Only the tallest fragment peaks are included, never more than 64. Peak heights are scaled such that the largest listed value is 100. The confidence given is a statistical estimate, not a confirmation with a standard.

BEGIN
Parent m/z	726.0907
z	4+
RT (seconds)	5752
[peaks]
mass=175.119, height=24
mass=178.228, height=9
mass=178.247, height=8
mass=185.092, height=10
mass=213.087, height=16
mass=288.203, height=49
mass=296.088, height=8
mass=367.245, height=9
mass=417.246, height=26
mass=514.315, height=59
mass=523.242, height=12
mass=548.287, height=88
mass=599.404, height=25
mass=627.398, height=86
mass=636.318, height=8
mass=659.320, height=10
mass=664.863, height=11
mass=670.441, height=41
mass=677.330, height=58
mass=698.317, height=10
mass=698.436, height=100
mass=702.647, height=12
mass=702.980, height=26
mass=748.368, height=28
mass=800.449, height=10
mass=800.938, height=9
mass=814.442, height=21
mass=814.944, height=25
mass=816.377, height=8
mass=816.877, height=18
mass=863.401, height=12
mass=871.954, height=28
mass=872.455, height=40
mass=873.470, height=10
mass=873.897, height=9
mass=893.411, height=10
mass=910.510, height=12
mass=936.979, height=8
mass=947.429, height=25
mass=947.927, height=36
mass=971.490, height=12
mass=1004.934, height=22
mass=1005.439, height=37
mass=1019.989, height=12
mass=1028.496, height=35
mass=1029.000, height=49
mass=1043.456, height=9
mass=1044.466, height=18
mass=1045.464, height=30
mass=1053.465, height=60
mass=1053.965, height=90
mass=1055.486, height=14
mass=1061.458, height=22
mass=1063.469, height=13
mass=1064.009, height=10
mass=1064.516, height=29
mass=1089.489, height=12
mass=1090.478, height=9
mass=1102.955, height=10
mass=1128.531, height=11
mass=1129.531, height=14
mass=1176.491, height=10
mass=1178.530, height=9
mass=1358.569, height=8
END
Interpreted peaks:
| m/z | ion |
|---|---|
| 175.119 | y1 |
| 185.092 | int. PD-CO |
| 213.087 | int. PD |
| 288.203 | y2 |
| 367.245 | b3 |
| 417.246 | y3 |
| 514.315 | b4 |
| 548.287 | y4 |
| 599.404 | a5 |
| 627.398 | b5 |
| 659.320 | y5-H2O |
| 664.863 | b11²⁺ |
| 670.441 | a6 |
| 677.330 | y5 |
| 698.436 | b6 |
| 748.368 | y6 |
| 814.442 | b13²⁺ |
| 814.944 | b13²⁺ M+1 |
| 816.377 | y13-H3PO4²⁺ |
| 863.401 | y7 |
| 871.954 | b14²⁺ |
| 872.455 | b14²⁺ M+1 |
| 873.897 | y14-H3PO4²⁺ |
| 910.510 | b8 |
| 947.429 | y15-H3PO4²⁺ |
| 947.927 | y15-H3PO4²⁺ M+1 |
| 1004.934 | y16-H3PO4²⁺ |
| 1005.439 | y16-H3PO4²⁺ M+1 |
| 1028.496 | b17-H3PO4²⁺ |
| 1029.000 | b17-H3PO4²⁺ M+1 |
| 1053.465 | y17-H3PO4²⁺ |
| 1053.965 | y17-H3PO4²⁺ M+1 |
| 1061.458 | y9-H3PO4 |
| 1176.491 | y10-H3PO4 |
Top hit: RPLFLAPDFDRWLDES[Phospho]DAEMELR (99%)
Modifications: phosphorylation on S16
Chemical formula: C126H190N33O42PS
Precursor mass error: +4.6 ppm
Backbone bonds with an ion: 15 of 22
Observed mass: 2900.334 Da

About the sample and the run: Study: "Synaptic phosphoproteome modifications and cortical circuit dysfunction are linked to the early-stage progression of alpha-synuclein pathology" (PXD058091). In terms of species, the sample is from Mus musculus. Proteolysis: trypsin. Recorded with HCD fragmentation (instrument: Orbitrap Fusion Lumos).